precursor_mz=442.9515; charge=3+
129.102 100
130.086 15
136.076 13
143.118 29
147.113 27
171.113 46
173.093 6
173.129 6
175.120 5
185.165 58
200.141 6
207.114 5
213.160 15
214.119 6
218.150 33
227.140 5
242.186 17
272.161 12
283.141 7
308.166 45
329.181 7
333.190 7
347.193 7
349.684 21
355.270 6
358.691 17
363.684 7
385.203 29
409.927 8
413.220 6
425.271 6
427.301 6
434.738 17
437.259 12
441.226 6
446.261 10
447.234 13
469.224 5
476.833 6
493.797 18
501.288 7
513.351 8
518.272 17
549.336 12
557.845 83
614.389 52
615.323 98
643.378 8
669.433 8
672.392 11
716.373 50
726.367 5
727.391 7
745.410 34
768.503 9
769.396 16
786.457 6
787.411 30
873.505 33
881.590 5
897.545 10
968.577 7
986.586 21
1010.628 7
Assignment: VLKIKGELVEAK
ID confidence: confident
Chemical formula: C61H111N15O17
Precursor mass error: +3.3 ppm
Protein match: DUF1573 domain-containing protein (Celly_0580, F0RAM2)
Protein positions: 117-128
Organism: Cellulophaga lytica
Stretches of unproven order: G6-E7
Fragment matches: 129.102 -> y1-H2O | 130.086 -> y1-NH3 | 147.113 -> y1 | 185.165 -> a2 | 200.141 -> y2-H2O | 213.160 -> b2 | 218.150 -> y2 | 329.181 -> y3-H2O | 347.193 -> y3 | 355.270 -> internal LKI | 409.927 -> y11^3 | 427.301 -> internal KIKG | 437.259 -> y8^2 | 446.261 -> y4 | 493.797 -> y9^2 | 549.336 -> y10-NH3^2 | 557.845 -> y10^2 | 614.389 -> y11^2 | 727.391 -> y7-H2O | 745.410 -> y7 | 768.503 -> b7 | 873.505 -> y8 | 881.590 -> b8 | 968.577 -> y9-H2O | 986.586 -> y9
Another precursor seems to contribute: VATPANWK, charge 2, m/z 443.74; its peaks: 171.113 -> b2 | 272.161 -> b3 | 333.190 -> y2 | 447.234 -> y3 | 518.272 -> y4 | 615.323 -> y5 | 716.373 -> y6 | 787.411 -> y7

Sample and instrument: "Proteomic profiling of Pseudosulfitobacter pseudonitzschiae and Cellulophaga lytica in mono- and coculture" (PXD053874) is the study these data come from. The study's record names Cellulophaga lytica and Pseudosulfitobacter pseudonitzschiae. Experimental condition: material: cells from agar colonies; medium: RMAR agar (1.2% agar). The peptides result from digestion with trypsin. How were the spectra acquired? On Orbitrap Exploris 480, using HCD.